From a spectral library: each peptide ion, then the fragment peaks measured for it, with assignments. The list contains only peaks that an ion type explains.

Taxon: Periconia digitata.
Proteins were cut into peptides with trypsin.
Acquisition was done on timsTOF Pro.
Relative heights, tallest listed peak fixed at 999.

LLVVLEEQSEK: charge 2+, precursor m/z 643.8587
961.48, 999 "y_8"
862.41, 936 "y_7"
1060.55, 762 "y_9"
749.32, 376 "y_6"
620.28, 248 "y_5"
1173.64, 104 "y_10"
844.41, 67 "y_7-H2O"
326.24, 57 "b_3"
227.17, 52 "b_2"
538.39, 35 "b_5"
510.40, 29 "a_5"
Confidence in the match: near certain

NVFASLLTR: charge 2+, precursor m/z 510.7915
807.47, 999 "y_7"
660.40, 253 "y_6"
589.36, 149 "y_5"
906.53, 40 "y_8"
389.25, 17 "y_3"
745.41, 15 "b_7"
Confidence in the match: near certain

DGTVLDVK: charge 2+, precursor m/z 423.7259
474.29, 999 "y_4"
573.36, 762 "y_5"
674.40, 280 "y_6"
361.21, 225 "y_3"
731.42, 108 "y_7"
427.25, 76 "internal VLDV"
246.18, 67 "y_2"
583.26, 66 "b_6-H2O"
429.23, 56 "internal TVLD"
656.39, 41 "y_6-H2O"
357.21, 29 "y_7-H2O^2"
601.28, 26 "b_6"
256.09, 26 "b_3-H2O"
Confidence in the match: near certain